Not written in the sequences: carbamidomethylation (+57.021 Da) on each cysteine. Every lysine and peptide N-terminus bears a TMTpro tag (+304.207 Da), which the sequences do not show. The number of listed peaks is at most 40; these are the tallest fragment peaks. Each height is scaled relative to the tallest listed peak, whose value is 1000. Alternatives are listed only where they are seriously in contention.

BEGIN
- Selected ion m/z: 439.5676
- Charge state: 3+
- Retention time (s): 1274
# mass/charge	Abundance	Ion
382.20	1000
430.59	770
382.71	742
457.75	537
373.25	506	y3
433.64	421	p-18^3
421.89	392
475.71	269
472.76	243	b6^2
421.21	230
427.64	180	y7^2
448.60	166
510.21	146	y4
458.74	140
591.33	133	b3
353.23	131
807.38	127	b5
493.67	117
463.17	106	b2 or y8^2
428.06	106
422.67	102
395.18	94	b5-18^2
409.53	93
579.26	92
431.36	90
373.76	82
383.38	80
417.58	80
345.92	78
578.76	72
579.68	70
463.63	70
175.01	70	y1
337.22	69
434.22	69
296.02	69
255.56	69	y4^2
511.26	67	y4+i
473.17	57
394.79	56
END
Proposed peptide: SAQSEHPTR
Chance of being right: 0.99
PTMs: only the fixed ones | Molecular formula: C48[13C]7H90N16[15N]2O19 | Calculated mass: 1315.6805 Da | Mass error: +0.3 ppm | Intensity explained: 27% | Bonds covered: 5 of 8 | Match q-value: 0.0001 | Source protein: Malonyl CoA-acyl carrier protein transacylase (KY5_7335, A0A291QLL4) | Protein's organism: Streptomyces formicae

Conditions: The sample was obtained from Streptomyces formicae. Sample details: material: whole-cell biomass; medium: SFM agar; time: 5 days growth. Proteins were cut into peptides with trypsin. Spectra were recorded on Orbitrap Eclipse using CID fragmentation. Fragment masses are of low resolution, good to about 0.5 m/z.